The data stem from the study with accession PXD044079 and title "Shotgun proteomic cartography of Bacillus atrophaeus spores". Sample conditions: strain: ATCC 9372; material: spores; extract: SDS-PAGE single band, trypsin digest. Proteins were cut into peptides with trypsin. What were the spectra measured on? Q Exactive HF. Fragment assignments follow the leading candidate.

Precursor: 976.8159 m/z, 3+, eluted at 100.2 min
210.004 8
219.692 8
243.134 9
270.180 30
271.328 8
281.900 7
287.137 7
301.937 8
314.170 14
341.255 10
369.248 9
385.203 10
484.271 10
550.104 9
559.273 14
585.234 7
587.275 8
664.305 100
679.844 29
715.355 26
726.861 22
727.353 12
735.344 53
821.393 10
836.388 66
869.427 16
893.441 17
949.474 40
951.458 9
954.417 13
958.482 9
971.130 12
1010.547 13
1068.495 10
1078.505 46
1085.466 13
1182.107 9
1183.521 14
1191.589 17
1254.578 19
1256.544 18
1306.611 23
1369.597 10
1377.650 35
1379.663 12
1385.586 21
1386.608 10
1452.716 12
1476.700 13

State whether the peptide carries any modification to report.
Yes, modified as follows: carbamidomethylation on C12.

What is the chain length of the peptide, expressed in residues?
It has 27 residues.

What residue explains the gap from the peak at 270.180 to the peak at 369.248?
Gap: 99.068 | Match: valine (V) | Residue mass: 99.068

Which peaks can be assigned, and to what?
y5 at 664.305 | y6 +A at 735.344 | y7 +T at 836.388 | y8 +I at 949.474 | y9 +E at 1078.505 | y10 +I at 1191.589 | y11 +D at 1306.611 | y12 +A at 1377.650 | y25^2+ at 1379.663 | b3 +VAV at 270.180 | b4 +V at 369.248 | b5 +D at 484.271 | b10 at 1010.547 | b14 at 1452.716 | b14^2+ at 726.861 | b17^2+ +VAD at 869.427 | a4 at 341.255 | precursor-NH3^3+ at 971.130 | int(IE) at 243.134 | int(VVD) at 314.170

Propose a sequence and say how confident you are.
- VAVVDPVKDSPC[Carbamidomethyl]GQVADIEITAPYNDR | secure